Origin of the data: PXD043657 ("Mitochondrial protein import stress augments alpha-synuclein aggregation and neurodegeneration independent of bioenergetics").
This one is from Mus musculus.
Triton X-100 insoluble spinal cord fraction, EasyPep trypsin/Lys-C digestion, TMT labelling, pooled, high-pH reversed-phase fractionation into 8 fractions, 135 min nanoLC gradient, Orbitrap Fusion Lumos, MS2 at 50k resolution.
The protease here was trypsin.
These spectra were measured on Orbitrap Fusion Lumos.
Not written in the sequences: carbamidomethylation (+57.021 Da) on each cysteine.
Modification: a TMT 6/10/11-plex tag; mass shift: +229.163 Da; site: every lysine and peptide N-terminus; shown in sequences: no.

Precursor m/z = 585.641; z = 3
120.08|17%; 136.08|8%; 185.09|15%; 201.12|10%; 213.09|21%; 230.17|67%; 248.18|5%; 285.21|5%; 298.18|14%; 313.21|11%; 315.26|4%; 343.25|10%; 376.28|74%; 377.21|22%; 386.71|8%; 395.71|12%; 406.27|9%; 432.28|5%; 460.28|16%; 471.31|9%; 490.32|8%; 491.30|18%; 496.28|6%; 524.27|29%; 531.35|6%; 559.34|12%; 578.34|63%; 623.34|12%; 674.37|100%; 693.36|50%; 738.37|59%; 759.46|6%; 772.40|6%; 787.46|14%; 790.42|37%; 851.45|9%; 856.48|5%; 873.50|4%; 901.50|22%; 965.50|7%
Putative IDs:
* M[Oxidation]FVDLNPDSDK - 99%
Modified residues: oxidation on M1
Explained intensity: 85%
Backbone bonds with an ion: 10 of 10
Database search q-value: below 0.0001
Measured neutral mass: 1753.901 Da
Stretches of unproven order: none
Explained peaks: 120.08: imm. F, 185.09: int. PD-CO, 213.09: int. PD, 230.17: whole tag, 376.28: y1, 377.21: b1, 386.71: y5-H2O^2+, 395.71: y5^2+, 460.28: b2-CH4SO, 491.30: y2, 496.28: a2, 524.27: b2, 559.34: b3-CH4SO, 578.34: y3, 623.34: b3, 674.37: b4-CH4SO, 693.36: y4, 738.37: b4, 772.40: y5-H2O, 787.46: b5-CH4SO, 790.42: y5, 851.45: b5, 901.50: b6-CH4SO, 965.50: b6